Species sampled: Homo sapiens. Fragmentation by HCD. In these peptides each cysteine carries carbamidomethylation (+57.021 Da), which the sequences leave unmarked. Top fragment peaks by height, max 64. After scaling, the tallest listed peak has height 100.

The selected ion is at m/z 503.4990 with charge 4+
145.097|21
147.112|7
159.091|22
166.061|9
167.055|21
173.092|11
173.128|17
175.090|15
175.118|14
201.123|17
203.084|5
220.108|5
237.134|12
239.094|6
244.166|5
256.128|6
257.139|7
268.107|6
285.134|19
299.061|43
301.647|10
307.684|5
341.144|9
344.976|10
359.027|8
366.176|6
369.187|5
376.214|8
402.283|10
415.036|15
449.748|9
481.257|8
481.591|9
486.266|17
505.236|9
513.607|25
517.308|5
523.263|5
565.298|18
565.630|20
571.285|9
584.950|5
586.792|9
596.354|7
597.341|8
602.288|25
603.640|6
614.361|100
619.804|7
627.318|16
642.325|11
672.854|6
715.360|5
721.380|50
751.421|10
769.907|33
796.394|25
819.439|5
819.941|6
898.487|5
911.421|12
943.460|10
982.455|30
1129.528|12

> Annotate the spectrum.
| m/z | ion |
|---|---|
| 614.361 | y5 |
| 565.630 | y14(3+) iso1 |
| 565.298 | y14(3+) |
| 627.318 | y16(3+) |
| 175.090 | a2 |
| 751.421 | y6 |
| 402.283 | y3 |
| 341.144 | int PQD |
| 571.285 | y9(2+) |
| 449.748 | y7(2+) |
| 376.214 | y6(2+) |
| 597.341 | y5-17 |
| 596.354 | y5-18 |
| 147.112 | y1 |
| 603.640 | y15(3+) |
| 898.487 | y7 |
| 307.684 | y5(2+) |
| 517.308 | y4 |
| 203.084 | b2 |
| 369.187 | int PDR |

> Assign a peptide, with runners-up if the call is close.
MADIRDAPQDFHPDRVK (prob. 99%)

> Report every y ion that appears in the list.
y1, y3, y4, y5, y6, y7, y9, y14, y15 and y16.

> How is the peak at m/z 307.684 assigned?
The ion y5(2+) accounts for m/z 307.684: the last 5 residues (PDRVK), charge 2+.

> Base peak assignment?
m/z 614.361, ion y5, the last 5 residues (PDRVK), charge 1+.

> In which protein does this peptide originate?
Filamin-A (FLNA, P21333), residues 660 to 676.